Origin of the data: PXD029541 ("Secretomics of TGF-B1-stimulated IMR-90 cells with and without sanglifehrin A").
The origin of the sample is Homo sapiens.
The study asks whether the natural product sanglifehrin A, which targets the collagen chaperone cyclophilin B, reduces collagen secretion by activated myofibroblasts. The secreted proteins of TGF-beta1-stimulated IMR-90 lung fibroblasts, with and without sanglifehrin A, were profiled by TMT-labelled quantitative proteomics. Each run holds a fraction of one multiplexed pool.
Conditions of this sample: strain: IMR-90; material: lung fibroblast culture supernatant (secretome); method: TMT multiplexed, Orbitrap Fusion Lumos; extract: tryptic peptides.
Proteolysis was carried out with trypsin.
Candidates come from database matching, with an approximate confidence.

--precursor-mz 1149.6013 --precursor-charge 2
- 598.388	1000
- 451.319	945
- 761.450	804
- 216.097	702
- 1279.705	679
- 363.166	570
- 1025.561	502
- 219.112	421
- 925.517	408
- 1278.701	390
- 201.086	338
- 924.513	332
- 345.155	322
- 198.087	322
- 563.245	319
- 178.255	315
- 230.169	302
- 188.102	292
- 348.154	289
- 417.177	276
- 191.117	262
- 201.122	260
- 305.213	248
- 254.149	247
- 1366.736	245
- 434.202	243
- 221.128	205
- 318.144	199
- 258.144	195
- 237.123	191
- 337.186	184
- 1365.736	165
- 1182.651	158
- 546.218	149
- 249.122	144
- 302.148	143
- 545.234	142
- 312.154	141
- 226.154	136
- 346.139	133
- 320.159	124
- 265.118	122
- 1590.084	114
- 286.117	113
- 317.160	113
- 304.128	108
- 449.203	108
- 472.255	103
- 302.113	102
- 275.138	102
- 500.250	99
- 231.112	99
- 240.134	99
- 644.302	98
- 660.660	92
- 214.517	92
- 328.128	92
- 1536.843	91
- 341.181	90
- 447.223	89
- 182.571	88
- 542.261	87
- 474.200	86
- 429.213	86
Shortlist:
1. NTFAEVTGLSPGVTYYFK[+304.2071] (99%)
Elemental formula: C102[13C]7H161N21[15N]2O31
Theoretical neutral mass: 2297.1904 Da
Precursor error: -1.0 ppm
Intensity explained: 75%
Bonds covered: 11 of 17
Source protein: Fibronectin (FN1, P02751)
Organism: Homo sapiens
Precursor neutral mass: 2297.188 Da
Residues whose order the peaks leave open: N1-T2, V6-L9, P11-V13
What each peak is:
m/z 188.102: a2
m/z 191.117: FA-CO internal
m/z 198.087: b2-H2O
m/z 201.086: AE internal
m/z 201.122: VT internal
m/z 216.097: b2
m/z 219.112: FA internal
m/z 221.128: TF-CO internal
m/z 231.112: TF-H2O internal
m/z 237.123: TY-CO internal
m/z 240.134: VTG-H2O internal
m/z 249.122: TF internal
m/z 254.149: PGV internal
m/z 258.144: VTG internal
m/z 265.118: TY internal
m/z 302.148: TFA-H2O internal
m/z 305.213: whole tag
m/z 320.159: TFA internal
m/z 341.181: SPGV internal
m/z 345.155: b3-H2O
m/z 346.139: b3-NH3
m/z 348.154: FAE internal
m/z 363.166: b3
m/z 417.177: b4-NH3
m/z 434.202: b4
m/z 447.223: FAEV internal
m/z 449.203: TFAE internal
m/z 451.319: y1
m/z 474.200: YYF internal
m/z 545.234: b5-H2O
m/z 546.218: b5-NH3
m/z 563.245: b5
m/z 598.388: y2
m/z 644.302: b6-H2O
m/z 761.450: y3
m/z 924.513: y4
m/z 1025.561: y5
m/z 1278.701: y8
m/z 1365.736: y9
m/z 1366.736: y9 13C